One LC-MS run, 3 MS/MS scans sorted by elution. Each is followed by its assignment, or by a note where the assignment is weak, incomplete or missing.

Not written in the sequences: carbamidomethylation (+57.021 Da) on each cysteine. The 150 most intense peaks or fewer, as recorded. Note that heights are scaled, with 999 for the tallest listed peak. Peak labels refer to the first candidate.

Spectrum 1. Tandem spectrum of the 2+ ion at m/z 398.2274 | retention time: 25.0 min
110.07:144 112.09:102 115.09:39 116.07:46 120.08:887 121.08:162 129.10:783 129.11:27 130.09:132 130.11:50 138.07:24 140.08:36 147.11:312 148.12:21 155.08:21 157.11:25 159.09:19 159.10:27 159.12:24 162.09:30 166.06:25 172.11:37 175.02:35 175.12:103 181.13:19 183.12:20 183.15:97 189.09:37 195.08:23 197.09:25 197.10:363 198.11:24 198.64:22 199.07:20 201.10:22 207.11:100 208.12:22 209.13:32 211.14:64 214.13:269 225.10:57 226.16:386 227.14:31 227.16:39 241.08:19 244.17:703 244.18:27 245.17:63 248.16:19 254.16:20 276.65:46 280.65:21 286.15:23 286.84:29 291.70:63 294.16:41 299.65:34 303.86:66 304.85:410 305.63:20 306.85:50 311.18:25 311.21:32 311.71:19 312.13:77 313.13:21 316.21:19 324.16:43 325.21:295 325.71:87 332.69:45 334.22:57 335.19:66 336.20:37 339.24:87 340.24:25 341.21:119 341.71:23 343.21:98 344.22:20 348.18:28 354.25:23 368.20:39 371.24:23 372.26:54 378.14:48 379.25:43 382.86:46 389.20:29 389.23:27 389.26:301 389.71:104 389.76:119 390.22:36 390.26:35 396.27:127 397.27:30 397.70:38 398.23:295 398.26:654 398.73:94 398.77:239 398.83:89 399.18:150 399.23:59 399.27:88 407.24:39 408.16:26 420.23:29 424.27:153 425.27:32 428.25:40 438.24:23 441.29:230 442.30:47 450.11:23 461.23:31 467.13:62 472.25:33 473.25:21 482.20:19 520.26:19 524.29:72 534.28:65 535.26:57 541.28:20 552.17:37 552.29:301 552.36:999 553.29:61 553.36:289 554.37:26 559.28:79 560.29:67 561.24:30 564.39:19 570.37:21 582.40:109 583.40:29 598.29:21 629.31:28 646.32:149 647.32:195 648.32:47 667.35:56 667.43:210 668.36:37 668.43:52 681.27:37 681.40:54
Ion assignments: 129.10 is y1-H2O; 244.17 is y2; 226.16 is y2-H2O; 147.11 is y1; 552.29 is b5; 398.23 is precursor^2; 130.09 is y1-NH3; 341.21 is y6^2; 389.71 is precursor-NH3^2; 112.09 is imm(R-NH3); 398.73 is precursor^2 M+1; 524.29 is a5; 534.28 is b5-H2O; 245.17 is y2 M+1; 553.29 is b5 M+1; 535.26 is b5-NH3; 681.40 is y6; 130.11 is y1-H2O M+1; 276.65 is b5^2; 332.69 is y6-NH3^2; 428.25 is y4; 368.20 is b3; 227.16 is y2-H2O M+1; 390.22 is precursor-NH3^2 M+1; 227.14 is y2-NH3; 129.11 is imm(R); 389.23 is precursor-H2O^2; 341.71 is y6^2 M+1; 195.08 is b2-NH3; 148.12 is y1 M+1
Interpretation: NPRPSPK [80%]; alternatively another sequence or form [20%]

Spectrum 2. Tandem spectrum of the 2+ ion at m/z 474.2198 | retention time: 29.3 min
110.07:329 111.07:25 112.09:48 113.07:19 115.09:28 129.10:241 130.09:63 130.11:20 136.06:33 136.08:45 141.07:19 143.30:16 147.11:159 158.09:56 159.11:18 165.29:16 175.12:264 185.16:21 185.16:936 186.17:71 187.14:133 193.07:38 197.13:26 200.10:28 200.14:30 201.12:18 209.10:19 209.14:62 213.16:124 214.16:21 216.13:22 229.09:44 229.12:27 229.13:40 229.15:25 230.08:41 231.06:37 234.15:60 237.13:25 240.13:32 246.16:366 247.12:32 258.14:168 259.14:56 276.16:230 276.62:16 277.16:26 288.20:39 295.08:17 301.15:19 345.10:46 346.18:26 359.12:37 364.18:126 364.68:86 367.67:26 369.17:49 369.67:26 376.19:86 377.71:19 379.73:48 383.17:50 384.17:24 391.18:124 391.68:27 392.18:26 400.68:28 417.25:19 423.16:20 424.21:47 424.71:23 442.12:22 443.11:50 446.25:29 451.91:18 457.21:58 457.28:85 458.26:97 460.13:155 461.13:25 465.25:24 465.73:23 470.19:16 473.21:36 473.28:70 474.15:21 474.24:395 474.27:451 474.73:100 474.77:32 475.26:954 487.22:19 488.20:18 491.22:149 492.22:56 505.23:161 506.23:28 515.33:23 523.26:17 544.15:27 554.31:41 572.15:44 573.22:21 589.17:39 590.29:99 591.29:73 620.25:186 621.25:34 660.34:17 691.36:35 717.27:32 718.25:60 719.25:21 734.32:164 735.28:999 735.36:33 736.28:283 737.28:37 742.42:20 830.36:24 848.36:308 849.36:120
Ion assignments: 735.28 is y6; 185.16 is a2; 848.36 is y7; 736.28 is y6 M+1; 129.10 is y1-H2O; 276.16 is y2; 620.25 is y5; 258.14 is y2-H2O; 505.23 is y4; 147.11 is y1; 460.13 is int. DDND; 213.16 is b2; 391.18 is y3; 849.36 is y7 M+1; 186.17 is a2 M+1; 130.09 is y1-NH3; 718.25 is y6-NH3; 345.10 is int. DDN; 230.08 is int. DN; 737.28 is y6 M+2; 359.12 is int. NDE; 231.06 is int. DD; 621.25 is y5 M+1; 717.27 is y6-H2O; 506.23 is y4 M+1; 229.12 is int. ID; 392.18 is y3 M+1; 277.16 is y2 M+1; 461.13 is int. DDND M+1; 830.36 is y7-H2O; 719.25 is y6-NH3 M+1; 130.11 is y1-H2O M+1; 487.22 is y4-H2O; 201.12 is int. ID-CO; 488.20 is y4-NH3
Interpretation: VIDDNDEK [99%]
PTMs: none | Molecular formula: C38H62N10O18 | Mass error: +0.7 ppm | Explained intensity: 44%

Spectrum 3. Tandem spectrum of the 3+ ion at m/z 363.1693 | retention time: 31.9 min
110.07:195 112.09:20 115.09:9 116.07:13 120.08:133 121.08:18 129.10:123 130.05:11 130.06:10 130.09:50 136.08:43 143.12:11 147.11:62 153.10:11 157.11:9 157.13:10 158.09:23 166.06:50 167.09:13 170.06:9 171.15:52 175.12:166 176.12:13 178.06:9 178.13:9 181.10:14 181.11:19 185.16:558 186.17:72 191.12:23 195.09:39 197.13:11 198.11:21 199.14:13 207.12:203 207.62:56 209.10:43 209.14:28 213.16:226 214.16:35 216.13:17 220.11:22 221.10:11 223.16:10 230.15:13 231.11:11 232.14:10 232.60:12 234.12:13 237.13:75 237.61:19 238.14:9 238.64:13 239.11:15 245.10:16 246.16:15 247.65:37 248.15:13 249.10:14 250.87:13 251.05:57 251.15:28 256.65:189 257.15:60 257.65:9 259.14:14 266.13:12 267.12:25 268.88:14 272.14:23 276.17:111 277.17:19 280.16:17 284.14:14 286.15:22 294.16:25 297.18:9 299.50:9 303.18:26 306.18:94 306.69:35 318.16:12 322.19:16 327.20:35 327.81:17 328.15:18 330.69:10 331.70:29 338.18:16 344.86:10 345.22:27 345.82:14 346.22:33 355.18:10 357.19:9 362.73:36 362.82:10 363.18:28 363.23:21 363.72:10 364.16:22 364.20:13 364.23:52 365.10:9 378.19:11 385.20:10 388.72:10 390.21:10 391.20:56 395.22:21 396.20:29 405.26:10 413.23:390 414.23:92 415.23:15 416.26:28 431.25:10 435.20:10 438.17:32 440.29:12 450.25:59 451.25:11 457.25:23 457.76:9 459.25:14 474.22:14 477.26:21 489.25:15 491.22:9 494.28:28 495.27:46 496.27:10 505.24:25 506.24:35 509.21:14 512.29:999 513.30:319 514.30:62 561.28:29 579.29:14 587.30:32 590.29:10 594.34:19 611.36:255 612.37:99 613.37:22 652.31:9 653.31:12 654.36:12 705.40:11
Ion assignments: 110.07 is imm(H); 175.12 is y1; 120.08 is imm(F); 450.25 is y3; 195.09 is b2; 438.17 is b4; 561.28 is y4-H2O; 303.18 is y2; 158.09 is y1-NH3; 286.15 is y2-NH3; 112.09 is imm(R-NH3); 121.08 is imm(F) M+1; 509.21 is b5; 579.29 is y4; 167.09 is a2; 176.12 is y1 M+1; 451.25 is y3 M+1; 157.11 is y1-H2O
Interpretation: GHQDAEFQR [90%]
PTMs: none | Molecular formula: C45H66N16O16 | Mass error: +1.7 ppm | Explained intensity: 12%

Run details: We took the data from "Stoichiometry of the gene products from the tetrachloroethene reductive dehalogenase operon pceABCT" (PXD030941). The sample was obtained from Dehalobacter restrictus. Enzymatic digestion was performed using trypsin. Spectra were acquired by HCD fragmentation; the instrument was Orbitrap Exploris 480.